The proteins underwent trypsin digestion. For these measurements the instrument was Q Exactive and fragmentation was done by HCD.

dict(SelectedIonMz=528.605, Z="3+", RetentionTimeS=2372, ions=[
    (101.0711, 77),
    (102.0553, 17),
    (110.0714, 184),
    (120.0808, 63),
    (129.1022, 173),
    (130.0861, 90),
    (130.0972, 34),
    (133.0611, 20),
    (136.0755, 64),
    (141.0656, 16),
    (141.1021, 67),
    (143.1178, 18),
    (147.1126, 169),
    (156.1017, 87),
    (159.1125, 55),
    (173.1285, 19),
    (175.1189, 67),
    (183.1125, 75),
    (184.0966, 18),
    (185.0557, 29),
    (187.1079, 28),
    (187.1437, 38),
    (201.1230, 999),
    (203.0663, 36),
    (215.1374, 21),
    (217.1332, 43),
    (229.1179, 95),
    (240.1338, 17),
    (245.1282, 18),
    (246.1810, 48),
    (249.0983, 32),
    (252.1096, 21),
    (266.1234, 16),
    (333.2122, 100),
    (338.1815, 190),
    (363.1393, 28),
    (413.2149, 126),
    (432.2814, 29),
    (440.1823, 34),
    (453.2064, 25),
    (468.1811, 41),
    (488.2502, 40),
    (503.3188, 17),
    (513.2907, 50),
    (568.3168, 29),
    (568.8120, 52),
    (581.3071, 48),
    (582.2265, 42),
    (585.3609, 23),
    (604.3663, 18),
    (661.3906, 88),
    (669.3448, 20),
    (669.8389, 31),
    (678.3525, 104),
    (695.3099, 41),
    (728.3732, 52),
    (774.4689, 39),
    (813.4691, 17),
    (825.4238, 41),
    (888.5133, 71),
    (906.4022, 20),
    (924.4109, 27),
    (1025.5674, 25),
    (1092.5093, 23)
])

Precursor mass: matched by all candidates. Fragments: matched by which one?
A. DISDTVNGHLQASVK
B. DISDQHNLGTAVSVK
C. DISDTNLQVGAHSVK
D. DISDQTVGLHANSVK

(B)

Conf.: 99%
Fragment annotation:
ion	m/z
a2	201.12
immonium H	110.07
y1-H2O	129.10
y1	147.11
y13²⁺	678.35
y3	333.21
b2	229.12
y1-NH3	130.09
y7	661.39
immonium Q	101.07
y9	888.51
internal VS-CO	159.11
y11-NH3²⁺	568.81
y10²⁺	513.29
y2	246.18
internal SDQH	468.18
y8	774.47
internal SD	203.07
y13-NH3²⁺	669.84
y4	432.28
internal SD-H2O	185.06
y11-H2O²⁺	568.32
internal VS	187.11
y10	1025.57
b8-H2O²⁺	453.21
internal HN	252.11
y13-H2O²⁺	669.34
b8-NH3	906.40
y6	604.37
y5	503.32
internal QH	266.12